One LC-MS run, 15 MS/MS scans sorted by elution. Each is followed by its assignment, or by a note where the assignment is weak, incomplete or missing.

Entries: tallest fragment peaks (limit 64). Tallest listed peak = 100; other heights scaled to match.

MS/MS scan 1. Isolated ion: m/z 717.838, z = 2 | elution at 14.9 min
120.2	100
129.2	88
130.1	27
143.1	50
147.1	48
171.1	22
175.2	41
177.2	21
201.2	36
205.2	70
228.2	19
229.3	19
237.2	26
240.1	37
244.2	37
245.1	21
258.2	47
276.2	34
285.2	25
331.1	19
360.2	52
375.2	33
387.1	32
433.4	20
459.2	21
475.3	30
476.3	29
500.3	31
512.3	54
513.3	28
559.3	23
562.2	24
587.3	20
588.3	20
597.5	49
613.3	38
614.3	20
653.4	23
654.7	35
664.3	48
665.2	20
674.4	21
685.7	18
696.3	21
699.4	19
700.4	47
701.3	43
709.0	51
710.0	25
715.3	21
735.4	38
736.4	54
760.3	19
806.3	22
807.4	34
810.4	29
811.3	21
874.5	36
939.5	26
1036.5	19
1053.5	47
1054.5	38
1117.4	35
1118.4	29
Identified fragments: 147.1 y1 +K, 276.2 y2 +E, 375.2 y3 +V, 512.3 y4 +H, 613.3 y5 +T, 760.3 y6 +M[+15.9949], 874.5 y7 +N, 1117.4 y9 +NE, 559.3 y9(2+), 205.2 b2 +FG, 177.2 a2, 709.0 precursor-H2O(2+), 614.3 y5 iso1, 1118.4 y9 iso1
Sequences that fit:
* FGINENM[+15.9949]THVEK (confidence 99%)
Monoisotopic mass: 1433.6609 Da

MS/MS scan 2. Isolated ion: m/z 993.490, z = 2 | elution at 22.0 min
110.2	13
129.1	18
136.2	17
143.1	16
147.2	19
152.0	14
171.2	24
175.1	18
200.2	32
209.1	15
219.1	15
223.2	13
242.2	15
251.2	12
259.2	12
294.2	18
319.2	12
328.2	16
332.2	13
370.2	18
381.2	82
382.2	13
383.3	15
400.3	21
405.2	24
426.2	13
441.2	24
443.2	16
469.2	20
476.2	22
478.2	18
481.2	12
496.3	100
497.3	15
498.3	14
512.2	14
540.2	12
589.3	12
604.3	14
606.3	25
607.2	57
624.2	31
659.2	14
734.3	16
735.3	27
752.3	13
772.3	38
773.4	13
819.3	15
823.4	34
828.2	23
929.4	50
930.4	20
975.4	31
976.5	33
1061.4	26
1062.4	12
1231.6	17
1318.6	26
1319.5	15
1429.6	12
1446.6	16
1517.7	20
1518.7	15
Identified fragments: 175.1 y1 +R, 400.3 y4 +PGA, 659.2 y7 +GTT, 772.3 y8 +I, 1061.4 y11 +SSD, 1231.6 y13 +GI, 1318.6 y14 +S, 1446.6 y15 +Q, 1517.7 y16 +A, 219.1 b2 +AM[+15.9949], 332.2 b3 +L, 469.2 b4 +H, 540.2 b5 +A, 1429.6 y15-NH3, 441.2 a4, 512.2 a5, 773.4 y8 iso1, 1062.4 y11 iso1, 1319.5 y14 iso1, 1518.7 y16 iso1
Sequences that fit:
* AM[+15.9949]LHAQSGISSDIGTTPGAR (confidence 99%)
Monoisotopic mass: 1984.9636 Da

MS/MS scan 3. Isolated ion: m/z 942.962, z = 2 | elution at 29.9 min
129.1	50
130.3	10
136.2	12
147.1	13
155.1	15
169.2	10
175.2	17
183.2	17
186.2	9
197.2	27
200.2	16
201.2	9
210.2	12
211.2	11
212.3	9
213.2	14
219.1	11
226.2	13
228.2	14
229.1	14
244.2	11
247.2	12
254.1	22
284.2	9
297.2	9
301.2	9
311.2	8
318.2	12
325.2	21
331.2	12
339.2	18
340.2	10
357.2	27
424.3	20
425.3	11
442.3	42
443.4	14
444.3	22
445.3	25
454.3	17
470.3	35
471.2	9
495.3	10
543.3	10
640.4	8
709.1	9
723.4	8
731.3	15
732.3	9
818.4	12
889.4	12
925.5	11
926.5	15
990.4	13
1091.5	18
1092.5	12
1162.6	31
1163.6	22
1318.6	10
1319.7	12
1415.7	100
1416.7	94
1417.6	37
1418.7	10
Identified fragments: 147.1 y1 +K, 495.3 y4 +NYA, 723.4 y6 +VE, 247.2 b2 +M[+15.9949]V, 318.2 b3 +A, 1162.6 b11, 129.1 y1-H2O, 200.2 y2-H2O, 229.1 b2-H2O, 219.1 a2, 136.2 immonium Y, 1163.6 b11 iso1
Sequences that fit:
* M[+15.9949]VAAQKGPTDFVENYAK (confidence 90%)
Monoisotopic mass: 1883.9087 Da

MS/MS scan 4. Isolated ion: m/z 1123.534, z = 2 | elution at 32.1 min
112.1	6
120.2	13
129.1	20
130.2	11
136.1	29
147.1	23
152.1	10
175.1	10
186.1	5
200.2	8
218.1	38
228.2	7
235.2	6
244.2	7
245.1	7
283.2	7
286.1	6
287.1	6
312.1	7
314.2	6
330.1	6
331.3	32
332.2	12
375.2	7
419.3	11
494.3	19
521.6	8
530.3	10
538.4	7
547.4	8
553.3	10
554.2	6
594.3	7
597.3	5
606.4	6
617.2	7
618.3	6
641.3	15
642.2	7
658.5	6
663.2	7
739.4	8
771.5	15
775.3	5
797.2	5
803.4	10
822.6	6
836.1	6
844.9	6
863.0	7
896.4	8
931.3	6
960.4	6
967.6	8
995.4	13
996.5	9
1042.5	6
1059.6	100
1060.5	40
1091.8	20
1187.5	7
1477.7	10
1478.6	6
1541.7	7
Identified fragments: 147.1 y1 +K, 218.1 y2 +A, 331.3 y3 +L, 494.3 y4 +Y, 641.3 y5 +F, 186.1 b2 +AN, 617.2 b5 +QM[+15.9949]R, 960.4 b8 +PM[+15.9949]V, 803.4 b14(2+), 129.1 y1-H2O, 200.2 y2-H2O, 739.4 y6-NH3, 286.1 a3, 530.3 y9(2+) or b9(2+), 1059.6 y9 or b9, 120.2 immonium F, 136.1 immonium Y, 642.2 y5 iso1
Sequences that fit:
* ANQM[+15.9949]RPM[+15.9949]VVQSSEDFYLAK (confidence 99%)
Monoisotopic mass: 2245.0507 Da

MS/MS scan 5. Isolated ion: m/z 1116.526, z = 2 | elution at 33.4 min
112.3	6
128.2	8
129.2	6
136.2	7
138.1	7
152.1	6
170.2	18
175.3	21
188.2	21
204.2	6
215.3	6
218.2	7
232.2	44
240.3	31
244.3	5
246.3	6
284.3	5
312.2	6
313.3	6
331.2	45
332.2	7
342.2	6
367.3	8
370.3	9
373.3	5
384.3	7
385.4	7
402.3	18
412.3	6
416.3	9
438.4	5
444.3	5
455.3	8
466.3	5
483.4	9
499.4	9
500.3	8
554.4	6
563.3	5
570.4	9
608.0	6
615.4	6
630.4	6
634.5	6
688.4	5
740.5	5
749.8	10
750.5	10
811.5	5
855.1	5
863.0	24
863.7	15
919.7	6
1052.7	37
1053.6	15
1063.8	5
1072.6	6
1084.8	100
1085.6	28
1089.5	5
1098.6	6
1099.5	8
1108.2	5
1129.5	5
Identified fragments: 175.3 y1 +R, 402.3 y3 +AR, 1089.5 y9, 630.4 y11(2+) +IG, 232.2 b2 +AC[+57.0215], 444.3 b4 +VI, 384.3 y3-H2O, 499.4 y4-H2O, 1072.6 y9-NH3, 1129.5 y10-NH3, 204.2 a2, 416.3 a4, 331.2 b3 or y2
Sequences that fit:
* AC[+57.0215]VIPEGM[+15.9949]VIGENAEEDARR (confidence 90%)
Monoisotopic mass: 2231.0311 Da

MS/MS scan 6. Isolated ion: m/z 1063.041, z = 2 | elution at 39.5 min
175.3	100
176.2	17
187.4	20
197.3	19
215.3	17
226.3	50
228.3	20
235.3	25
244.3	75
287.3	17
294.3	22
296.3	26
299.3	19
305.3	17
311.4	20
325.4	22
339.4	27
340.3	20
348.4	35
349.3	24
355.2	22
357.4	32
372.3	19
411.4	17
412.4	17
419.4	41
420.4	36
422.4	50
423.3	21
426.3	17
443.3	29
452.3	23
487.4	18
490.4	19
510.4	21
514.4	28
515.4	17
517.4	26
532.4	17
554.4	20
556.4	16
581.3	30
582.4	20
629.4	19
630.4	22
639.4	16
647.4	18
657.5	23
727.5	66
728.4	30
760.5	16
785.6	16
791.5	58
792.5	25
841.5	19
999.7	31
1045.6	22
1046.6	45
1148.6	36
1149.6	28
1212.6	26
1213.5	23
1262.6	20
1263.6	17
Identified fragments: 305.3 y3 +ASK, 452.3 y4 +M[+15.9949], 581.3 y5 +E, 791.5 y7 +PI, 1212.6 y11, 244.3 b3 +AAT, 357.4 b4 +L, 728.4 b7 +QDQ, 339.4 b4-H2O, 792.5 y7 iso1, 1213.5 y11 iso1
Sequences that fit:
* AATLQDQAGGPPLNPIEM[+15.9949]ASK (confidence 90%)
Monoisotopic mass: 2124.0521 Da

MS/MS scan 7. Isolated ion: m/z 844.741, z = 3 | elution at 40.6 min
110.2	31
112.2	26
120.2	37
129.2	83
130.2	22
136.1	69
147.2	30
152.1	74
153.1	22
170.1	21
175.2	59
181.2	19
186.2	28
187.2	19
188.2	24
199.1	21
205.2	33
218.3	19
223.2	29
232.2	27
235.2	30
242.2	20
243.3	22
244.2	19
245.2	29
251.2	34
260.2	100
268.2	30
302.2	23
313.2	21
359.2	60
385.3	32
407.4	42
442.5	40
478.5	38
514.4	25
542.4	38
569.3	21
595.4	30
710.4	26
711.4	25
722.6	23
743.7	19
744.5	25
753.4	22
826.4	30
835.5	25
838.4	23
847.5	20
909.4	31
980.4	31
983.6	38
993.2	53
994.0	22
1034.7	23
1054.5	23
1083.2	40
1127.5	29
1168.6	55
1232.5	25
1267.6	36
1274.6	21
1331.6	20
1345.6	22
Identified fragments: 175.2 y1 +R, 152.1 y2(2+) +K, 595.4 y4 +EY, 710.4 y5 +D, 838.4 y6 +K, 909.4 y7 +A, 980.4 y8 +A, 1127.5 y9 +F, 1274.6 y10 +F, 1345.6 y11 +A, 826.4 y14(2+) +PHA, 993.2 y18(2+), 205.2 b2 +FG, 110.2 immonium H, 120.2 immonium F, 136.1 immonium Y
Sequences that fit:
* FGVPM[+15.9949]GYGGPHAAFFAAKDEYKR (confidence 99%)
Monoisotopic mass: 2531.2056 Da

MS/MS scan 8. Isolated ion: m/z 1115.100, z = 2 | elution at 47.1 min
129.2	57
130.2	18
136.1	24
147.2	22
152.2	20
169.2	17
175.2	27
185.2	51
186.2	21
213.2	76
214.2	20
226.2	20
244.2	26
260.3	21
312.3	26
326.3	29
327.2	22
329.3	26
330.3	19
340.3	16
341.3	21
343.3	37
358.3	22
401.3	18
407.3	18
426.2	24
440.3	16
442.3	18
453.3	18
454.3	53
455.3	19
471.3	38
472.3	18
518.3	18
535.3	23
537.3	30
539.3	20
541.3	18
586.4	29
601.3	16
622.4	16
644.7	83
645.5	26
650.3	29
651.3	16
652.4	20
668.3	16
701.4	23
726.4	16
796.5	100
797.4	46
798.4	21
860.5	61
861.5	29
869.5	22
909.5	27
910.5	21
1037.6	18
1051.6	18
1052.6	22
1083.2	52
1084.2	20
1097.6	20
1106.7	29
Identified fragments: 147.2 y1 +K, 260.3 y2 +L, 407.3 y3 +M[+15.9949], 535.3 y4 +Q, 650.3 y5 +D, 860.5 y7 +PL, 213.2 b2 +VL, 312.3 b3 +V, 426.2 b4 +N, 541.3 b5 +D, 726.4 b7 +KG, 129.2 y1-H2O, 518.3 y4-NH3, 652.4 b6-NH3, 185.2 a2, 869.5 a9, 861.5 y7 iso1
Sequences that fit:
* VLVNDKGGNLM[+15.9949]VLPLDQM[+15.9949]LK (confidence 99%)
Monoisotopic mass: 2228.1909 Da

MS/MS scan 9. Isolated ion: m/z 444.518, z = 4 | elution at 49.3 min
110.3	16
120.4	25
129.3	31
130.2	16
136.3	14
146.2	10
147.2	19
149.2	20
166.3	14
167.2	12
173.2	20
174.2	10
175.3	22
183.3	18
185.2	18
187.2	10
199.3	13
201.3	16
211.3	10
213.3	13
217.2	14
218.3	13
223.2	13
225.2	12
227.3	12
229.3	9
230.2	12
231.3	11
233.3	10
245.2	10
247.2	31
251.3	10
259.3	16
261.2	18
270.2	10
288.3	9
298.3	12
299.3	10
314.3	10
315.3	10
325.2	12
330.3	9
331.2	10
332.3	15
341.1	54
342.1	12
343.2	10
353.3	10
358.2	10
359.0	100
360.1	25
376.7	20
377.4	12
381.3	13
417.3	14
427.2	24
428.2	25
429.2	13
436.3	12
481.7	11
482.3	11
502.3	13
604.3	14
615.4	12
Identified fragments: 147.2 y1 +K, 502.3 y5, 615.4 y6 +L, 129.3 y1-H2O or b2(2+)
Sequences that fit:
* EKLESLLPLHLGQVAK (confidence 99%)
Monoisotopic mass: 1774.0353 Da

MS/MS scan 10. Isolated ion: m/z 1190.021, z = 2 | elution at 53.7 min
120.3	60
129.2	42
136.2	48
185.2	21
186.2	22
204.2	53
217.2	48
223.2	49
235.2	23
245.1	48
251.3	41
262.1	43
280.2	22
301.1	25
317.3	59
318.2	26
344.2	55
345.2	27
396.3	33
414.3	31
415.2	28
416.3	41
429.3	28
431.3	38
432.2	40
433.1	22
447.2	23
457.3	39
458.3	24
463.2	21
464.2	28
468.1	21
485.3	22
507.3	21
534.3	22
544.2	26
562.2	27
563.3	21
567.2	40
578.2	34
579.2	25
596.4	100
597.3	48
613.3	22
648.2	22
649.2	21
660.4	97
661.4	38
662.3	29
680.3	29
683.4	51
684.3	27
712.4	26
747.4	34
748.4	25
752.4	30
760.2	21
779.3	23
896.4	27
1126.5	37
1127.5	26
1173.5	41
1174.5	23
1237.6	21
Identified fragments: 204.2 y2 +GK, 317.3 y3 +I, 416.3 y4 +V, 563.3 y5 +M[+15.9949], 660.4 y6 +P, 747.4 y7 +S, 1237.6 y11, 217.2 b2 +TD, 680.3 b6, 129.2 y1-H2O, 186.2 y2-H2O, 120.3 immonium F, 136.2 immonium Y, 661.4 y6 iso1
Sequences that fit:
* TDFNSDDYAIAC[+57.0215]C[+57.0215]VSPM[+15.9949]VIGK (confidence 90%)
Monoisotopic mass: 2378.0229 Da

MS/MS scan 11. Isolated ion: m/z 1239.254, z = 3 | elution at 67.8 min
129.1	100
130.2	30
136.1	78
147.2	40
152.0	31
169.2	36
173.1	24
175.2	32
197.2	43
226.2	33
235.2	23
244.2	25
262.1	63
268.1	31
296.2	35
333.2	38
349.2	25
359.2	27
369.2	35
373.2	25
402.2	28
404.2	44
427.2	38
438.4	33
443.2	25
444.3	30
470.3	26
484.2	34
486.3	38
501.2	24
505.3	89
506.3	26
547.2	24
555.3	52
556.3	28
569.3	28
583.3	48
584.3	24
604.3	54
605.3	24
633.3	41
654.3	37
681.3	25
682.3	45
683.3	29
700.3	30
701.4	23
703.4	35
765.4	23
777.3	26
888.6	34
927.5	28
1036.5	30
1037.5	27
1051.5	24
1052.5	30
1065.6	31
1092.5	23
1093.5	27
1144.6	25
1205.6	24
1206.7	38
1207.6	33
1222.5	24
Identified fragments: 147.2 y1 +K, 262.1 y2 +D, 333.2 y3 +A, 505.3 y5 +TA, 604.3 y6 +V, 703.4 y7 +V, 888.6 y9 +NA, 1051.5 y10 +Y, 501.2 b4, 129.1 y1-H2O, 244.2 y2-H2O, 484.2 b4-NH3, 682.3 b6-NH3, 404.2 y4 or b3, 583.3 b5-NH3 or y11(2+), 681.3 b6-H2O or b12(2+), 136.1 immonium Y, 506.3 y5 iso1, 605.3 y6 iso1
Sequences that fit:
* C[+57.0215]DKPVVM[+15.9949]VGAMRPSTSMSADGPFNLYNAVVTAADK (confidence 50%)
* C[+57.0215]DKPVVMVGAMRPSTSM[+15.9949]SADGPFNLYNAVVTAADK (confidence 30%)
* C[+57.0215]DKPVVMVGAM[+15.9949]RPSTSMSADGPFNLYNAVVTAADK (confidence 10%)
Localization is not certain.

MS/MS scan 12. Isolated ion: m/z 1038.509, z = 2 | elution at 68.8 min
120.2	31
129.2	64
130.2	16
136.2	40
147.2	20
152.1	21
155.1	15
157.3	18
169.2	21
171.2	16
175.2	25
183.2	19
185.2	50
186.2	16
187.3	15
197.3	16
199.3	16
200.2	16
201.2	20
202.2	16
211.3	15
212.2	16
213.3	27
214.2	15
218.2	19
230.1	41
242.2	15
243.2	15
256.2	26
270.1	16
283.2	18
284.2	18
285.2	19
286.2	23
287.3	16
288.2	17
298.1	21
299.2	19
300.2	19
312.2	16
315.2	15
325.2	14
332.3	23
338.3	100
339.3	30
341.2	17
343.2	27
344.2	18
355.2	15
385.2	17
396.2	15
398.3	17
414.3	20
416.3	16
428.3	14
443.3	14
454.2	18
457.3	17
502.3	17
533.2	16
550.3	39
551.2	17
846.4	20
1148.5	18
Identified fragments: 147.2 y1 +K, 218.2 y2 +A, 332.3 y3 +N, 502.3 y5 +GL, 846.4 y9, 414.3 b4, 129.2 y1-H2O, 201.2 y2-NH3, 315.2 y3-NH3, 428.3 y4-NH3, 396.2 b4-H2O, 120.2 immonium F
Sequences that fit:
* KVADFFM[+15.9949]DFLGASEGLNAK (confidence 90%)
Monoisotopic mass: 2075.0034 Da

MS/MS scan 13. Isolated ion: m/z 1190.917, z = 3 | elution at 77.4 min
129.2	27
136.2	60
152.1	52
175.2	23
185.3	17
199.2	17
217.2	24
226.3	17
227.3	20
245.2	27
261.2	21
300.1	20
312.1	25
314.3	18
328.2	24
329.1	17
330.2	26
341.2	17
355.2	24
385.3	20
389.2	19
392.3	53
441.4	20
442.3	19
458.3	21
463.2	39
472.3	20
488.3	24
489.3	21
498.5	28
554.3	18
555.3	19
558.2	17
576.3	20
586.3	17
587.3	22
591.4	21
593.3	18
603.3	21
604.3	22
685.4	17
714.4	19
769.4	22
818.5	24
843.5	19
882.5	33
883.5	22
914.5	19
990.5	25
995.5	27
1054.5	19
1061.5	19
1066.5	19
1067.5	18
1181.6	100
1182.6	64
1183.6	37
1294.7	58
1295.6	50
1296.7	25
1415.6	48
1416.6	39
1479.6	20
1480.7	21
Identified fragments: 175.2 y1 +R, 593.3 y5, 1054.5 y9, 1479.6 y13, 769.4 b7, 385.3 b7(2+), 882.5 b8 +L, 995.5 b9 +L, 498.5 b9(2+), 1066.5 b10 +A, 1181.6 b11 +D, 591.4 b11(2+), 1294.7 b12 +L, 843.5 b15(2+) +PFM[+15.9949], 576.3 y5-NH3, 1480.7 b27-H2O(2+), 129.2 a1, 136.2 immonium Y, 883.5 b8 iso1, 1182.6 b11 iso1, 1295.6 b12 iso1
Sequences that fit:
* RGAPNC[+57.0215]LLLADLPFM[+15.9949]AYATPEQAFENAATVM[+15.9949]R (confidence 90%)
Monoisotopic mass: 3569.7105 Da

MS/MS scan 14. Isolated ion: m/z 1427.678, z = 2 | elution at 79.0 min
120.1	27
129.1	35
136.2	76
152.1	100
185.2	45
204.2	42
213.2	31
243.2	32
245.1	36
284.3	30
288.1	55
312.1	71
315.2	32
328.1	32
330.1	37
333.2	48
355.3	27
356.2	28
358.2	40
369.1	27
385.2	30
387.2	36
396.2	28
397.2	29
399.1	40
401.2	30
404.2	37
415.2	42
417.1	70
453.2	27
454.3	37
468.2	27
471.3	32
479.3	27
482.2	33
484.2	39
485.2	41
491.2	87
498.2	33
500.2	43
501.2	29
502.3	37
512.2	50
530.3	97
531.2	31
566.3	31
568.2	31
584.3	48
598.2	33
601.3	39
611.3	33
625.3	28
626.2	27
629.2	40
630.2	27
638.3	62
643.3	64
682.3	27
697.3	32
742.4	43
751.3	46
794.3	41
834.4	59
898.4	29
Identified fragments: 204.2 y2 +GK, 333.2 y3 +E, 404.2 y4 +A, 491.2 y5 +S, 638.3 y6 +F, 751.3 y7 +L, 898.4 y8 +M[+15.9949], 213.2 b2 +LV, 328.1 b3 +D, 385.2 b4 +G, 500.2 b5 +D, 629.2 b6 +E, 742.4 b7 +L, 129.1 y1-H2O, 482.2 b5-H2O, 120.1 immonium F
Sequences that fit:
* LVDGDELIGVDLTSGEDEVM[+15.9949]LFSAEGK (confidence 99%)
Monoisotopic mass: 2853.3478 Da

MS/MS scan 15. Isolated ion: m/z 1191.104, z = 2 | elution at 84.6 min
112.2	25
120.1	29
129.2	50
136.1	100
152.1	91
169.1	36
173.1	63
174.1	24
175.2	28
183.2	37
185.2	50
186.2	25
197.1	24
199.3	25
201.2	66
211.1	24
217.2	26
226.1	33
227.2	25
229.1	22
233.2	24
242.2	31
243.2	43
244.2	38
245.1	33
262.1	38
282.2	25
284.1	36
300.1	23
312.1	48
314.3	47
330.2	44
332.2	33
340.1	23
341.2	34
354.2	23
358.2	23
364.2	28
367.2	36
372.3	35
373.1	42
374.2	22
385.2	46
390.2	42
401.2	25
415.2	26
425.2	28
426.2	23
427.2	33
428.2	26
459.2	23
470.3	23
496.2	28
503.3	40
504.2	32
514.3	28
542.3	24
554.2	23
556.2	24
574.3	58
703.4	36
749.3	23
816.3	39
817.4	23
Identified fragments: 262.1 y2 +DK, 390.2 y3 +Q, 503.3 y4 +L, 574.3 y5 +A, 703.4 y6 +E, 816.3 y7 +L, 201.2 b2 +TV, 284.1 b3-H2O, 385.2 b4-H2O, 173.1 a2, 120.1 immonium F, 817.4 y7 iso1
Sequences that fit:
* TVTTFSELELDESLLEALQDK (confidence 90%)
Monoisotopic mass: 2380.1897 Da

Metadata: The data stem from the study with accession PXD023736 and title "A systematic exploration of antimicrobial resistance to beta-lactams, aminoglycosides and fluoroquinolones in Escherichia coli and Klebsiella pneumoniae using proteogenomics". Sample organism: Escherichia coli. Sample details: material: cell pellet; medium: Mueller-Hinton II broth; time: overnight culture. Proteins were subjected to digestion with trypsin. How were the spectra acquired? On Orbitrap Fusion Lumos, using HCD. Fragments were measured at unit resolution, so match them within 0.5 m/z.